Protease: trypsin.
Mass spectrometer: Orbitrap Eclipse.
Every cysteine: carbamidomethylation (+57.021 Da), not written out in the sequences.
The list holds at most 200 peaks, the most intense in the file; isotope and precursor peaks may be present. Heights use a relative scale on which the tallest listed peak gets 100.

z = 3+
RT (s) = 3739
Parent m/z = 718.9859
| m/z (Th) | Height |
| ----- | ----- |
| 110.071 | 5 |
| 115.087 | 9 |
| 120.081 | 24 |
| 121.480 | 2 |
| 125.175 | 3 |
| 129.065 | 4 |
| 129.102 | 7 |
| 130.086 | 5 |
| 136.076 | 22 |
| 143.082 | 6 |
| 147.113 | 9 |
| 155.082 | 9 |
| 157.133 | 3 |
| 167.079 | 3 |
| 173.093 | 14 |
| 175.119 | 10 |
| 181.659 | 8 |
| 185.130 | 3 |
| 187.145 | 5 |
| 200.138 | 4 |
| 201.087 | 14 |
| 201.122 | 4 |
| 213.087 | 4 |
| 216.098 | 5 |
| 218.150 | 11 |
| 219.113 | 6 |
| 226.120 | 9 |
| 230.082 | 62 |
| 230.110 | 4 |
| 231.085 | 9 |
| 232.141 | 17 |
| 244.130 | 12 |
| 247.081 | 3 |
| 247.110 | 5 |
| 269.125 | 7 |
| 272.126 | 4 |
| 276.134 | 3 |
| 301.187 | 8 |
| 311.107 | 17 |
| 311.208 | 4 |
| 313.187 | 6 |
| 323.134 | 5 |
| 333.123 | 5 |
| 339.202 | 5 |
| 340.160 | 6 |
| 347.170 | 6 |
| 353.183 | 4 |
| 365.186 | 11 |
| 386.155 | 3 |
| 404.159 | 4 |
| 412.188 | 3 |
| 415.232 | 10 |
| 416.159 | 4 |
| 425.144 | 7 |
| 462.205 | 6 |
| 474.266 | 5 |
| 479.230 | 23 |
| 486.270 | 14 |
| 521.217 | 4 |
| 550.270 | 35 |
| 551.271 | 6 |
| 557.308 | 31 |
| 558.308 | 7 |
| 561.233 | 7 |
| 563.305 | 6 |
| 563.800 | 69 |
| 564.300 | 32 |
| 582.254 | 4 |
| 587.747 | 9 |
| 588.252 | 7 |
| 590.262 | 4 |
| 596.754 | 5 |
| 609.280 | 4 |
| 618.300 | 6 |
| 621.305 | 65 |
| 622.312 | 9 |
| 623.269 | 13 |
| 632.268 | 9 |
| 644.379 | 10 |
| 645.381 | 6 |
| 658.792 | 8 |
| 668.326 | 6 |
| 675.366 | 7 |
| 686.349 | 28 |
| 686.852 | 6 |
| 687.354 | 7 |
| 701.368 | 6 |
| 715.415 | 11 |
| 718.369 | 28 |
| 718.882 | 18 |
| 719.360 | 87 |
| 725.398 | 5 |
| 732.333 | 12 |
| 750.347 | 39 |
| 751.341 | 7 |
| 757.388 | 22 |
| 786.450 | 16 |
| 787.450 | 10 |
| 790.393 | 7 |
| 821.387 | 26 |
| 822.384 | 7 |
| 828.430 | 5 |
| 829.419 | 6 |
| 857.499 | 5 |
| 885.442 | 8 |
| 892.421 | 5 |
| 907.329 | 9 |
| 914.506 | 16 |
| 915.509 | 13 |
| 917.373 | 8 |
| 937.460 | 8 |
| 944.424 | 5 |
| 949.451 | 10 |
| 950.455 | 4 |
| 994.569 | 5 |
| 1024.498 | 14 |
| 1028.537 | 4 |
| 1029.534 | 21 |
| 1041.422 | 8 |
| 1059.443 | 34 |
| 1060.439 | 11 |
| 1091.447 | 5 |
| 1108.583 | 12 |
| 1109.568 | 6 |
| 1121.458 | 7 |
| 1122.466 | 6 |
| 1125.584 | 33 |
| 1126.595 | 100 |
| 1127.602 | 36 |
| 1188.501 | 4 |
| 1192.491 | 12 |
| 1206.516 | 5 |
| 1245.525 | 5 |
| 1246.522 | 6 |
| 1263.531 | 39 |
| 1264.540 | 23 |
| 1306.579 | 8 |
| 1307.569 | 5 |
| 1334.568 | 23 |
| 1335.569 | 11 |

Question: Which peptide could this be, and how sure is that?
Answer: AATLYDHGDDFGAAEAANM[Oxidation]AK
Chance of being right: 0.99

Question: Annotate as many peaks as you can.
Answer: 110.071 = imm H; 115.087 = a2+; 120.081 = imm F; 129.102 = y1-H2O+; 130.086 = y1-NH3+; 136.076 = imm Y; 143.082 = b2+; 147.113 = y1+; 200.138 = y2-H2O+; 201.122 = y2-NH3+; 218.150 = y2+; 226.120 = b3-H2O+; 244.130 = b3+; 272.126 = AAE internal; 276.134 = FGA internal; 301.187 = y3-CH4SO+; 333.123 = ANM[Oxidation] internal; 339.202 = b4-H2O+; 347.170 = FGAA internal; 365.186 = y3+; 404.159 = AANM[Oxidation] internal; 415.232 = y4-CH4SO+; 416.159 = YDH internal; 425.144 = DHGD internal; 462.205 = y4-NH3+; 479.230 = y4+; 486.270 = y5-CH4SO+; 521.217 = b10-H2O++; 550.270 = y5+; 551.271 = y5+ 13C; 557.308 = y6-CH4SO+; 558.308 = y6-CH4SO+ 13C; 621.305 = y6+; 622.312 = y6+ 13C; 623.269 = b12-H2O++; 632.268 = b12++; 686.349 = y7-CH4SO+; 687.354 = y7-CH4SO+ 13C; 732.333 = y7-H2O+; 750.347 = y7+; 757.388 = y8-CH4SO+; 821.387 = y8+; 822.384 = y8+ 13C; 885.442 = y10-CH4SO+; 892.421 = y9+; 949.451 = y10+; 950.455 = y10+ 13C; 1041.422 = b10-H2O+; 1059.443 = b10+; 1060.439 = b10+ 13C; 1188.501 = b11-H2O+; 1206.516 = b11+; 1245.525 = b12-H2O+; 1246.522 = b12-H2O+ 13C; 1263.531 = b12+; 1264.540 = b12+ 13C; 1306.579 = a13+; 1334.568 = b13+; 1335.569 = b13+ 13C
Likely co-fragmented peptide: YM[Oxidation]PNGAAAAVGLER/2 at m/z 718.35, with 175.119 = y1+; 311.107 = b2+; 474.266 = y4+; 644.379 = y6+; 715.415 = y7+; 786.450 = y8+; 914.506 = y10+